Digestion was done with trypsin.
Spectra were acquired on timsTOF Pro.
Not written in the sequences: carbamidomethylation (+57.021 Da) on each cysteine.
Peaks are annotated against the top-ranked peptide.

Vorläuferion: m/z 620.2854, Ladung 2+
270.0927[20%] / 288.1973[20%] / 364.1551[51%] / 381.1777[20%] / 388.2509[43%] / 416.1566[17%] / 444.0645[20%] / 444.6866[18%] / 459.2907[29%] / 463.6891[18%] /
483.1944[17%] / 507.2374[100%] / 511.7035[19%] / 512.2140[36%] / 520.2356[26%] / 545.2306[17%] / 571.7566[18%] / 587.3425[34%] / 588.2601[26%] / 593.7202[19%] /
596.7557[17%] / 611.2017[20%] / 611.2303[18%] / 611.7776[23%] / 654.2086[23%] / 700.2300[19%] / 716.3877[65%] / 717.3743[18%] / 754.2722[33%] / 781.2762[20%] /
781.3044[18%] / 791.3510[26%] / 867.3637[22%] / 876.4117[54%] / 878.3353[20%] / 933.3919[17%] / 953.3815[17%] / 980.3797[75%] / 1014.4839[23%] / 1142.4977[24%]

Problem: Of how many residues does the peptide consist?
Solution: It contains 12 residues.

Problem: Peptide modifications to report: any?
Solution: No reportable modification.

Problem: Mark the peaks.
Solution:
388.2509	y4
459.2907	y5 +A
587.3425	y7 +GA
716.3877	y8 +E
876.4117	y9 +C
507.2374	y10^2+ +H
1142.4977	y11 +E
571.7566	y11^2+
364.1551	b3 +PEH
781.2762	b7
980.3797	b10 +AAG
611.7776	parent-17^2+

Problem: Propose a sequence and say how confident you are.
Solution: PEHCEGAAAGLK (0.99)

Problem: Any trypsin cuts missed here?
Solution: No, none.

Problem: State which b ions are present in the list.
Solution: b3, b7 and b10.

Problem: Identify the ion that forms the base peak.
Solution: At m/z 507.2374 the ion is y10^2+, which denotes the last 10 residues (HCEGAAAGLK), charge 2+.

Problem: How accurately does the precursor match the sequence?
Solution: The error is -12.2 ppm relative to the theoretical m/z of 620.2930.